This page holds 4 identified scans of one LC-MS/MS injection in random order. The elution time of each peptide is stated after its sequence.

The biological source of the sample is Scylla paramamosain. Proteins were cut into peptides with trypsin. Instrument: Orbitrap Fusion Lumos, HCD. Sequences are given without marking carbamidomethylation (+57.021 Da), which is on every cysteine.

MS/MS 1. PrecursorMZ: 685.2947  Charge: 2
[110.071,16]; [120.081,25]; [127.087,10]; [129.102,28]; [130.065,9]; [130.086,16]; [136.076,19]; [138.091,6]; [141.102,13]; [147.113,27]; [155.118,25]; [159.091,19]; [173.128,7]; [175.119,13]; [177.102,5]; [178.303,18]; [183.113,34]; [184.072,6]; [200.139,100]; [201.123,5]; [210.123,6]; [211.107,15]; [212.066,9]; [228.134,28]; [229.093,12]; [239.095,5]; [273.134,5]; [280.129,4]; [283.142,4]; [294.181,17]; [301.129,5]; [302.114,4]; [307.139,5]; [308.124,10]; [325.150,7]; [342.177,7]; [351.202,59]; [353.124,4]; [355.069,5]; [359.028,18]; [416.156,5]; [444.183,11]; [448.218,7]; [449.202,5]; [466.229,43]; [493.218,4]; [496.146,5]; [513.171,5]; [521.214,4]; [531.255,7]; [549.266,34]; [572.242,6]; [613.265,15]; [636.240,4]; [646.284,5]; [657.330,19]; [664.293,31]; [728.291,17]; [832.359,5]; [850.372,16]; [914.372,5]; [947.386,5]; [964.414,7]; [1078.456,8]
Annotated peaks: Imm-F at 120.081, y(1)-H2O+ at 129.102, y(1)-NH3+ at 130.086, y(1)+ at 147.113, Imm-W at 159.091, a(2)+ at 200.139, b(2)-H2O+ at 210.123, b(2)-NH3+ at 211.107, b(2)+ at 228.134, int(NN) at 229.093, int(NW-CO) at 273.134, y(2)+ at 294.181, int(NW) at 301.129, int(WD) at 302.114, y(5)++ at 307.139, b(3)-NH3+ at 325.150, b(3)+ at 342.177, y(3)+ at 351.202, int(NWD) at 416.156, y(4)-H2O+ at 448.218, y(4)-NH3+ at 449.202, y(4)+ at 466.229, y(5)-CH4SO+ at 549.266, y(5)+ at 613.265, y(6)-CH4SO+ at 664.293, y(6)+ at 728.291, y(7)-CH4SO+ at 850.372, y(7)+ at 914.372, y(8)-CH4SO+ at 964.414, y(9)-CH4SO+ at 1078.456
Candidate: NLNNWDM[Oxidation]N[Deamidated]GFK (very strong)
RT: 36.0 min

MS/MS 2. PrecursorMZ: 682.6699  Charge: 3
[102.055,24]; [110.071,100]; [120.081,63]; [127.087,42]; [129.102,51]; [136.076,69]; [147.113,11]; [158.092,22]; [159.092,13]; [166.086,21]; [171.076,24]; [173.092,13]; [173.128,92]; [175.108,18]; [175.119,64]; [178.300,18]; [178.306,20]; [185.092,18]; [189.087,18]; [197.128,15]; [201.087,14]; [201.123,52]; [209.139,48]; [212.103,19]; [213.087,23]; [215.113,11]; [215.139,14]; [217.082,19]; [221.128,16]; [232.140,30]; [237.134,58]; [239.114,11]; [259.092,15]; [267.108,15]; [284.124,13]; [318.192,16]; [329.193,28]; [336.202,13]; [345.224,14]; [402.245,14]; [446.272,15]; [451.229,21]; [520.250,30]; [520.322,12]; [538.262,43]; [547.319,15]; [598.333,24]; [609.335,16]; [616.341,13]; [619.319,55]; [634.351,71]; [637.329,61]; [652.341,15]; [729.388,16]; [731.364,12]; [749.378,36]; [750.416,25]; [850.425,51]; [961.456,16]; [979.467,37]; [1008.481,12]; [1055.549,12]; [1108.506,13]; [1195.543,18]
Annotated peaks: Imm-E at 102.055, Imm-H at 110.071, y(1)-NH3+ at 158.092, int(TS-H2O) at 171.076, y(1)+ at 175.119, int(TS) at 189.087, int(LT-H2O) at 197.128, a(2)+ at 209.139, y(2)-NH3+ at 215.113, int(LT) at 215.139, int(SE) at 217.082, y(2)+ at 232.140, b(2)+ at 237.134, int(EE) at 259.092, b(3)-H2O+ at 318.192, b(3)+ at 336.202, y(3)+ at 345.224, y(4)+ at 446.272, b(4)+ at 451.229, b(5)-H2O+ at 520.250, b(5)+ at 538.262, y(5)+ at 547.319, a(6)+ at 609.335, y(6)-H2O+ at 616.341, b(6)-H2O+ at 619.319, y(6)+ at 634.351, b(6)+ at 637.329, y(7)-H2O+ at 731.364, y(7)+ at 749.378, b(7)+ at 750.416, y(8)+ at 850.425, y(9)-H2O+ at 961.456, y(9)+ at 979.467, y(10)+ at 1108.506, y(11)+ at 1195.543
Candidate: HVVDSVLTSEETDSTTLGR (very strong)
RT: 35.1 min

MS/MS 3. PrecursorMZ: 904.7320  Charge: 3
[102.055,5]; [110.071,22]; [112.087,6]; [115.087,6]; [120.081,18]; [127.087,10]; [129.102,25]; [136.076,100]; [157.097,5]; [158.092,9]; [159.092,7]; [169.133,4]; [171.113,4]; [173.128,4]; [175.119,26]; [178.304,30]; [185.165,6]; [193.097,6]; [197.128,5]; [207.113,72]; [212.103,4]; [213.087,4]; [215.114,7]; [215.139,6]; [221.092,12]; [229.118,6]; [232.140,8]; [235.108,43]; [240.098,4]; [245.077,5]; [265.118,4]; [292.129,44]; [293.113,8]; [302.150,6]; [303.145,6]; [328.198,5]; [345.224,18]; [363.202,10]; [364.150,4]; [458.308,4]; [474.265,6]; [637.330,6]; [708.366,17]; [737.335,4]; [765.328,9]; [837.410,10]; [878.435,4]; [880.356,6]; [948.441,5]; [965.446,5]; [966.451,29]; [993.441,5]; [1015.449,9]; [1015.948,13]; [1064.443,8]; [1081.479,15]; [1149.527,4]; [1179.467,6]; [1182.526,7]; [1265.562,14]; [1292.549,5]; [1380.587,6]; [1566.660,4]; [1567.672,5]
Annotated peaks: Imm-E at 102.055, Imm-R-NH3 at 112.087, int(GV-CO) at 129.102, Imm-Y at 136.076, int(GV) at 157.097, y(1)-NH3+ at 158.092, Imm-W at 159.092, int(LG) at 171.113, y(1)+ at 175.119, int(YG-CO) at 193.097, a(2)+ at 207.113, y(2)-NH3+ at 215.114, int(YG) at 221.092, int(LD) at 229.118, y(2)+ at 232.140, b(2)+ at 235.108, int(DE) at 245.077, int(YE-CO) at 265.118, b(3)+ at 292.129, int(YE) at 293.113, y(3)-NH3+ at 328.198, y(3)+ at 345.224, int(EAY) at 364.150, y(4)+ at 474.265, y(5)+ at 637.330, y(6)+ at 708.366, y(7)+ at 837.410, y(8)-H2O+ at 948.441, y(8)+ at 966.451, y(9)-NH3+ at 1064.443, y(9)+ at 1081.479, y(10)+ at 1182.526, y(11)-CH4SO+ at 1265.562, y(12)-CH4SO+ at 1380.587, y(13)-CH4SO+ at 1566.660, y(13)-CH4SO+ isotope at 1567.672
Candidate: AYGVLDSGYRWDM[Oxidation]TDEEAYELGR (very strong)
RT: 52.6 min

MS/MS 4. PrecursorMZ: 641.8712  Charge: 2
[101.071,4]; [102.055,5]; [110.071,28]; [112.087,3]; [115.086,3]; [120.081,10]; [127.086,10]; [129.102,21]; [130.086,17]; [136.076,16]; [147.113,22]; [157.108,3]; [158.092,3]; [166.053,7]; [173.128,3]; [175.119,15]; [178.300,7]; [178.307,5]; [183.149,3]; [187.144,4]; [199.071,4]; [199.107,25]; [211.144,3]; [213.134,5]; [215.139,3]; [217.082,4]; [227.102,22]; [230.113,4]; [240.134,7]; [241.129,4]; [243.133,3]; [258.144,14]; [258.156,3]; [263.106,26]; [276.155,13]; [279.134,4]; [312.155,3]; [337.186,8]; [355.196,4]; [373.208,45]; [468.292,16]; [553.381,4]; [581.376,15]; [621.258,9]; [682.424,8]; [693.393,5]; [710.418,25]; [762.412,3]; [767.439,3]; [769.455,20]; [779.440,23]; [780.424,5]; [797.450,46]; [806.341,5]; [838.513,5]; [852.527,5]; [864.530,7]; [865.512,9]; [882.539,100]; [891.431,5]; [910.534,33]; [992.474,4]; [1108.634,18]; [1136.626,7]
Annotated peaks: Imm-E at 102.055, Imm-R-NH3 at 112.087, y(1)-H2O+ at 129.102, y(1)-NH3+ at 130.086, y(1)+ at 147.113, int(PL-CO) at 183.149, int(ES-H2O) at 199.071, int(TP) at 199.107, int(PL) at 211.144, int(LE-CO) at 215.139, int(ES) at 217.082, int(PE) at 227.102, b(2)-NH3+ at 241.129, int(LE) at 243.133, y(2)-H2O+ at 258.144, b(2)+ at 258.156, y(2)+ at 276.155, y(3)-H2O+ at 355.196, y(3)+ at 373.208, b(4)+ at 468.292, a(5)+ at 553.381, b(5)+ at 581.376, a(6)+ at 682.424, b(6)-NH3+ at 693.393, b(6)+ at 710.418, a(7)+ at 769.455, b(7)-H2O+ at 779.440, b(7)-NH3+ at 780.424, b(7)+ at 797.450, a(8)+ at 882.539, b(8)+ at 910.534, a(10)+ at 1108.634, b(10)+ at 1136.626
Candidate: RTPLLESLPEK (very strong)
RT: 28.0 min